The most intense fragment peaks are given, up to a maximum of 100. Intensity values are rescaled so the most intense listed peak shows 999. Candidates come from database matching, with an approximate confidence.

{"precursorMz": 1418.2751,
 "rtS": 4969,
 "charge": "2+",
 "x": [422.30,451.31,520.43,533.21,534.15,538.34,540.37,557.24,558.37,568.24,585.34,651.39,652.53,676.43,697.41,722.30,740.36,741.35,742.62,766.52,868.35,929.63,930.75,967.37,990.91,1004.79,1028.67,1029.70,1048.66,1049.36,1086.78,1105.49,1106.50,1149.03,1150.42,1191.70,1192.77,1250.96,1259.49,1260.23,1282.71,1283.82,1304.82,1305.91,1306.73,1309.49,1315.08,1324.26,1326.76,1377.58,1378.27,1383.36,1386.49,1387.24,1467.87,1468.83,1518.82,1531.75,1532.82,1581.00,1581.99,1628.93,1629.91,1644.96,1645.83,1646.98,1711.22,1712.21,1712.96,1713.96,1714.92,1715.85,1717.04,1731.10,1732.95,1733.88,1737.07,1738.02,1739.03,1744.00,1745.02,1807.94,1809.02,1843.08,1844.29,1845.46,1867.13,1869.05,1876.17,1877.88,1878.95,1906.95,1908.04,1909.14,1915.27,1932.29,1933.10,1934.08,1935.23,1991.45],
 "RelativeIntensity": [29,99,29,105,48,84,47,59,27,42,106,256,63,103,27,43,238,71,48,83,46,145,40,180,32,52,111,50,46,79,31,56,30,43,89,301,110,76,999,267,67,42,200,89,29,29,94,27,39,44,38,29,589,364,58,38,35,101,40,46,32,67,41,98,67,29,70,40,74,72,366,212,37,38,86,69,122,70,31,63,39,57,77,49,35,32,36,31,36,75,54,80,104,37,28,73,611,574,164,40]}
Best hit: (+42.01)-M(+15.99)EPPNLYPVK(+304.21)LYVYDLSK(+304.21) (prob. 0.99)
Modified residues: acetylation on the N-terminus, oxidation on M1, an iTRAQ 8-plex tag on K10 and an iTRAQ 8-plex tag on K18; Calculated mass: 2834.5390 Da; Explained intensity: 51%; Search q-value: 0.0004; Protein: Desumoylating isopeptidase 1 (Desi1, Q4KM30); Location: 1-18; Observed mass: 2834.536 Da; Residues the ladder does not order: M1-E2, P3-L6, P8-V9
Annotated peaks:
y16 2+	1259.49
y11	1933.10
y11 iso1	1934.08
y7	1191.70
y3	651.39
b6	740.36
y8	1304.82
y11 2+	967.37
y5	929.63
y9	1737.07
y6	1028.67
y7 iso1	1192.77
b13 iso1	1908.04
b10	1531.75
y1	451.31
b11	1644.96
y8 iso1	1305.91
y2	538.34
y4	766.52
b13	1906.95
b12 iso1	1809.02
b6 iso1	741.35
y9 iso1	1738.02
b11 iso1	1645.83
y3 iso1	652.53
b12	1807.94
y6 iso1	1029.70
y12 2+	1048.66
b6-H2O	722.30
y5 iso1	930.75
b10 iso1	1532.82
y2-H2O	520.43
y11-H2O	1915.27

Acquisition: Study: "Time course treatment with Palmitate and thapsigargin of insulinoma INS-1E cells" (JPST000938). Organism(s): Rattus rattus. Experimental condition: material: INS-1E insulinoma cells; strain: INS-1E. The protease used was trypsin. Mass spectrometer LTQ Orbitrap Velos, fragmentation CID. Fragment tolerance: 0.5 m/z.